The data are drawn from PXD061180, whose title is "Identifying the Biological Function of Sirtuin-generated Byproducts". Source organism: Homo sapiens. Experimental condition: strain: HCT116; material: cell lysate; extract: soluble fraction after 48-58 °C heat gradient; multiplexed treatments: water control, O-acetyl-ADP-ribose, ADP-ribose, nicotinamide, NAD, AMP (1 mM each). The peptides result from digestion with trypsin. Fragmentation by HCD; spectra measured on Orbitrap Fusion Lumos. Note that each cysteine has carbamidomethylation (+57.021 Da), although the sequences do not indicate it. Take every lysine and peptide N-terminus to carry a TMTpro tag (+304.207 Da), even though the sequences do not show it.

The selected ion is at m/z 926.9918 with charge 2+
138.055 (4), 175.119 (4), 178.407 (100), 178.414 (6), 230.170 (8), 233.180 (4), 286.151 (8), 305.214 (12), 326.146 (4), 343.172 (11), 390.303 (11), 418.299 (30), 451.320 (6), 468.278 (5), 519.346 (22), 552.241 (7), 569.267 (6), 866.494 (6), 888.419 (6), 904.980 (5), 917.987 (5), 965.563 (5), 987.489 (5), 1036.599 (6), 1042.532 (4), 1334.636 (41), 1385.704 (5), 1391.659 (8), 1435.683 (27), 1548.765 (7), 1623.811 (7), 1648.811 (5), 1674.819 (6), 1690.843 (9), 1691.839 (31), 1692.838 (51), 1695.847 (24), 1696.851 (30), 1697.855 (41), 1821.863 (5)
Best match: ITPSYVAFTPEGE(-18.01)R - 90%
PTMs: dehydration on E13
Theoretical neutral mass: 1851.9692 Da
Matched intensity: 37%
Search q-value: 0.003
From protein: Endoplasmic reticulum chaperone BiP (HSPA5, P11021)
Protein's organism: Homo sapiens
Neutral mass: 1851.969 Da
Order not fixed by the main ion series: P3-Y5, F8-T9, P10-E11
Assignments: 175.119 (y1), 286.151 (y2), 343.172 (y3), 569.267 (y5), 888.419 (y8), 987.489 (y9), 1334.636 (y12), 1435.683 (y13), 418.299 (b1), 519.346 (b2), 866.494 (b5), 965.563 (b6), 1036.599 (b7), 326.146 (y3-NH3), 552.241 (y5-NH3), 390.303 (a1), 917.987 (precursor-H2O²⁺), 305.214 (cleaved tag)